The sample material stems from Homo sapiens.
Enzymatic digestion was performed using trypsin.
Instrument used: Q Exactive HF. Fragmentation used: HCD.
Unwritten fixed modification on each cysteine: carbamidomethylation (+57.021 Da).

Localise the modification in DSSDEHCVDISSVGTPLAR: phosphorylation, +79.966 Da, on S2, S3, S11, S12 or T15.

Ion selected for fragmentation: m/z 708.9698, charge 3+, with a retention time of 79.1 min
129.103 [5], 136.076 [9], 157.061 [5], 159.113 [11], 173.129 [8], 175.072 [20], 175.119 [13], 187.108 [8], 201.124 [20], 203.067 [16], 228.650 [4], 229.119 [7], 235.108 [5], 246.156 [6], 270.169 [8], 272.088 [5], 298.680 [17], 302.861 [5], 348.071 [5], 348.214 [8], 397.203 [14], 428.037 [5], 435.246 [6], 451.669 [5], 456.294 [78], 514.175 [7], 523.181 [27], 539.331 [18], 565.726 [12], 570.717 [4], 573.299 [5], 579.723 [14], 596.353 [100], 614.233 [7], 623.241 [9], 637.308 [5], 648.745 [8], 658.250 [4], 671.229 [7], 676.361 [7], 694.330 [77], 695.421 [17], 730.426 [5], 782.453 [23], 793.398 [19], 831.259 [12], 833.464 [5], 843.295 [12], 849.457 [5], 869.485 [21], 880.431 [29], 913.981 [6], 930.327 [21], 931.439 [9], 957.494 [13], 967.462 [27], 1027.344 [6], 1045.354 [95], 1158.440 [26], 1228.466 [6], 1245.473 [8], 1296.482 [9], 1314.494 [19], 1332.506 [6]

Ion evidence (y7(2+) at 397.203, y6 at 694.330 and y7 at 793.398) fits T15, not S12. Placement on T15 fits y6 at 694.330, y7 at 793.398 and y8 at 880.431; placement on S11 does not. When tested against y6 at 694.330, y8 at 880.431 and b9 at 1045.354, the placement at T15 holds and the placement at S3 does not. It sits on T15: DSSDEHCVDISSVGT(+79.97)PLAR.

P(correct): 99%
Fragment annotation: 159.113 int SV-28 | 173.129 int IS-28 | 175.072 a2 | 175.119 y1 | 187.108 int SV | 201.124 int IS | 203.067 b2 | 228.650 y4(2+) | 229.119 int DI | 246.156 y2 | 270.169 y5-98(2+) | 272.088 b3-18 | 298.680 y6-98(2+) | 348.214 y7-98(2+) | 397.203 y7(2+) | 435.246 y9-98(2+) | 456.294 y4 | 514.175 b9-18(2+) | 523.181 b9(2+) | 539.331 y5-98 | 570.717 b10-18(2+) | 579.723 b10(2+) | 596.353 y6-98 | 614.233 b11-18(2+) | 623.241 b11(2+) | 637.308 y5 | 671.229 b6 | 694.330 y6 | 695.421 y7-98 | 782.453 y8-98 | 793.398 y7 | 831.259 b7 | 869.485 y9-98 | 880.431 y8 | 930.327 b8 | 967.462 y9 | 1027.344 b9-18 | 1045.354 b9 | 1158.440 b10 | 1245.473 b11 | 1314.494 b12-18 | 1332.506 b12